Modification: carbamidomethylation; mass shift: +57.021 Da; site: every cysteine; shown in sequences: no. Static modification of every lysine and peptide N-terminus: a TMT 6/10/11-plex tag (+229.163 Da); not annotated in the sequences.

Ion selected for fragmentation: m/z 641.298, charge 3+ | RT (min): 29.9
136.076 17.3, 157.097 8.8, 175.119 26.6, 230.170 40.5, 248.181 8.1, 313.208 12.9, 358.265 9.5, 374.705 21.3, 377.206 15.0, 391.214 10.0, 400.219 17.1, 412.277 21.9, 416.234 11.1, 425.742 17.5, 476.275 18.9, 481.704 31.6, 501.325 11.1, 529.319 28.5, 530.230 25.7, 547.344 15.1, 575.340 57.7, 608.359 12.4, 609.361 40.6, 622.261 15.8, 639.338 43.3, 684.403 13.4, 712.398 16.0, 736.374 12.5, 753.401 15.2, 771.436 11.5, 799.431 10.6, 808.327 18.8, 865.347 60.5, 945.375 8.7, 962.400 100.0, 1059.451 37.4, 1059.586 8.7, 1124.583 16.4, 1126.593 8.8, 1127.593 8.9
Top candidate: M(+15.99)VYHSPPGGECASER
Posterior probability: 99%
Modified residues: oxidation on M1
Formula: C77[13C]4H125N22[15N]O27S2
Monoisotopic mass: 1920.8661 Da
Explained intensity: 64%
Cleavages seen: 9 of 14
Precursor neutral mass: 1920.872 Da
Stretches of unproven order: H4-S5, G9-E10, C11-E14
Annotation: imm(Y) (136.076) | y1 (175.119) | tag ion (230.170) | b1 (377.206) | b2-CH4SO (412.277) | b2 (476.275) | y9²⁺ (481.704) | y10²⁺ (530.230) | b3-CH4SO (575.340) | y5 (622.261) | b3 (639.338) | b4-CH4SO (712.398) | b5-CH4SO (799.431) | y7 (808.327) | y8 (865.347) | y9-NH3 (945.375) | y9 (962.400) | y10 (1059.451)

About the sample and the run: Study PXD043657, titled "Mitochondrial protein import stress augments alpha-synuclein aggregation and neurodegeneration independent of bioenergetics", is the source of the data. Organism: Mus musculus. Sample conditions: material: spinal cord, Triton X-100 insoluble fraction; extract: 0.5% Triton X-100 insoluble fraction. Cleaved with trypsin. The measurements were made on Orbitrap Fusion Lumos.